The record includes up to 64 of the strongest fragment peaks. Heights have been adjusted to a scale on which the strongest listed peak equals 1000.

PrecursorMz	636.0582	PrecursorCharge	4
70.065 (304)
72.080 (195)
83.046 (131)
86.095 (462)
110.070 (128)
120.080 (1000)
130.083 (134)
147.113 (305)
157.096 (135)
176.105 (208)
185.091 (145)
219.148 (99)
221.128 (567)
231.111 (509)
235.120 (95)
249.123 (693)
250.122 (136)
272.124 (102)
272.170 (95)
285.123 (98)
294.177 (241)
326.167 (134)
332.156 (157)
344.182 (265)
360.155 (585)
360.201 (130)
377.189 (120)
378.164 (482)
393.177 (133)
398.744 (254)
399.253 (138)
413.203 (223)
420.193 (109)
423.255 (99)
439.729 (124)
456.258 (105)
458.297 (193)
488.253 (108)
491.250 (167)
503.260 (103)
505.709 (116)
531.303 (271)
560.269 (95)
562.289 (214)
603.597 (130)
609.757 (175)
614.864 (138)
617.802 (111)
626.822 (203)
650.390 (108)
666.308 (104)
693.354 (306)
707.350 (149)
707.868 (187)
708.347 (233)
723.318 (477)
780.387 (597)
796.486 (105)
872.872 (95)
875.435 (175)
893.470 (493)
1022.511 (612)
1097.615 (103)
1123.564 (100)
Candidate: none found
Observed mass: 2540.204 Da

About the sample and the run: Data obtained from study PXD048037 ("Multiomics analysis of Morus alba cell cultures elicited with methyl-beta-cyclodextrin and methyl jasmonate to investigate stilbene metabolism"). Source species: Morus alba. Sample details: material: suspension culture cells; extract: total protein, phenol extraction, tryptic digest. Digested with trypsin. Recorded with CID fragmentation (instrument: 6550 iFunnel Q-TOF LC/MS).